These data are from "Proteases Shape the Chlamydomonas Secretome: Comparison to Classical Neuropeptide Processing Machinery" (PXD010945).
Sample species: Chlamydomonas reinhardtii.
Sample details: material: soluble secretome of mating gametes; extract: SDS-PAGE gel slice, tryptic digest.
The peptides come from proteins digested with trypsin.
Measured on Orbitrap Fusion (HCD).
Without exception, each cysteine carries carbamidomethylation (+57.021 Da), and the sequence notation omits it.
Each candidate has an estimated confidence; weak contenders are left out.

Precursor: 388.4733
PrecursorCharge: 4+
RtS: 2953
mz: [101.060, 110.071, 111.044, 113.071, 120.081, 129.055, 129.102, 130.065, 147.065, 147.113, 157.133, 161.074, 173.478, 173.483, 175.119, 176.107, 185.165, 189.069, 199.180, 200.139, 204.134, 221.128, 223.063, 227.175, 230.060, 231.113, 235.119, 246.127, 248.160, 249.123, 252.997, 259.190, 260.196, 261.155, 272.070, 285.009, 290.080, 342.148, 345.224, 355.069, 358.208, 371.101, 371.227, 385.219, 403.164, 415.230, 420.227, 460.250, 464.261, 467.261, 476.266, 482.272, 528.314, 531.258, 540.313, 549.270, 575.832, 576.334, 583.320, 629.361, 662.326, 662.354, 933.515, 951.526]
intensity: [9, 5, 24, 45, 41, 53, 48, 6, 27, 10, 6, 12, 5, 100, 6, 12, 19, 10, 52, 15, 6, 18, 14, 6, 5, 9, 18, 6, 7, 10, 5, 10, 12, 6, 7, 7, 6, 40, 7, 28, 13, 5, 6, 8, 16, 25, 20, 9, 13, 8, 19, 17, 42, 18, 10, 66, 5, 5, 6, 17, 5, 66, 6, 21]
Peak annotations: 147.113 (y1 +K); 248.160 (y2 +T); 385.219 (y3 +H); 482.272 (y4 +P); 583.320 (y5 +T); 951.526 (y9); 476.266 (y9^2); 540.313 (y10^2 +K); 575.832 (y11^2 +A); 189.069 (b2 +GM); 129.102 (y1-H2O); 464.261 (y4-H2O); 933.515 (y9-H2O); 467.261 (y9-H2O^2); 161.074 (a2); 110.071 (imm H); 576.334 (y11^2+i)
Suggested sequence: GMVIAKPGTITPHTK - 90%
Mods: none
Precursor mass error: -0.6 ppm
Cleavages seen: 9 of 14
Protein: Elongation factor Tu, chloroplastic (tufA, P17746)
Location: 300-314
Protein's organism: Chlamydomonas reinhardtii
Residues the ladder does not order: G1-M2, V3-I4, P7-I10
Probably co-isolated: FTLGPGGK, charge 2, m/z 388.72; its peaks: 204.134 (y2); 249.123 (b2); 261.155 (y3); 358.208 (y4); 415.230 (y5); 528.314 (y6); 629.361 (y7)